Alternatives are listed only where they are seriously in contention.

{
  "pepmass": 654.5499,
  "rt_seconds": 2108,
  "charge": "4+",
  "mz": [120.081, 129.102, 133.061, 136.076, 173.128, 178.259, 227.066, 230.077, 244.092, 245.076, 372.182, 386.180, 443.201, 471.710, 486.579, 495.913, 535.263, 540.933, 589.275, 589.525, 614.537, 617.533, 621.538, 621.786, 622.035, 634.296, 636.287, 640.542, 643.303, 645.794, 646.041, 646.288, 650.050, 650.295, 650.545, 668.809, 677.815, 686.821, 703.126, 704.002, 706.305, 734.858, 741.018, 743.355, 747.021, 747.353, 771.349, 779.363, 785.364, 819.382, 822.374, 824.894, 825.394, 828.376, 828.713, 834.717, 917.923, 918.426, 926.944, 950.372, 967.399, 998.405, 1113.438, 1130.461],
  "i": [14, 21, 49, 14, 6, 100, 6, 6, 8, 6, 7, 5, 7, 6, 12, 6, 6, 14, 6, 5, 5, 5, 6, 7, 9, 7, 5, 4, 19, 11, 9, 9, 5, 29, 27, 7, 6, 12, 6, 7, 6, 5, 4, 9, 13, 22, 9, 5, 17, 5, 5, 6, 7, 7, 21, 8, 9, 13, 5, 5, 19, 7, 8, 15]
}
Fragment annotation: 133.061 (y1 +N), 967.399 (y8), 1130.461 (y9 +Y), 230.077 (b3 +GGD), 634.296 (b6 +FTR), 771.349 (b7 +H), 386.180 (b7²⁺), 443.201 (b8²⁺ +N), 471.710 (b9²⁺ +G), 643.303 (b13²⁺), 686.821 (b14²⁺ +S), 743.355 (b15²⁺ +I), 495.913 (b15³⁺), 824.894 (b16²⁺ +Y), 917.923 (b18²⁺ +GE), 704.002 (b20³⁺ +KF), 747.021 (b21³⁺ +E), 785.364 (b22³⁺ +D), 828.376 (b23³⁺ +E), 244.092 (y2-H2O), 245.076 (y2-NH3), 950.372 (y8-NH3), 1113.438 (y9-NH3), 677.815 (b14-H2O²⁺), 650.050 (p-H2O⁴⁺), 650.295 (p-NH3⁴⁺), 120.081 (immonium F), 136.076 (immonium Y), 650.545 (p-NH3⁴⁺ iso1), 747.353 (b21³⁺ iso1), 825.394 (b16²⁺ iso1), 828.713 (b23³⁺ iso1), 918.426 (b18²⁺ iso1)
ID: GGDFTRHNGTGGKSIYGEKFEDEN
Reliability: almost certain
Next best: nothing close
PTMs: none
Formula: C111H163N33O41
Monoisotopic mass: 2614.1684 Da
Bonds covered: 14 of 23
From protein: Peptidyl-prolyl cis-trans isomerase A (PPIA, P62937)
Location: 64-87

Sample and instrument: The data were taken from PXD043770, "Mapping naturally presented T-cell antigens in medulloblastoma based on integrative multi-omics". Sample origin: Homo sapiens. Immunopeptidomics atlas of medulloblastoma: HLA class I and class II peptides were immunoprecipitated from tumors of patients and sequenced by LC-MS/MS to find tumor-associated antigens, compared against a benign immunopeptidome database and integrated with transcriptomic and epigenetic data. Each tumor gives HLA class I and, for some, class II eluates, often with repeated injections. Protease digestion: not performed. The measurements used Orbitrap Fusion Lumos as the mass spectrometer and HCD for fragmentation.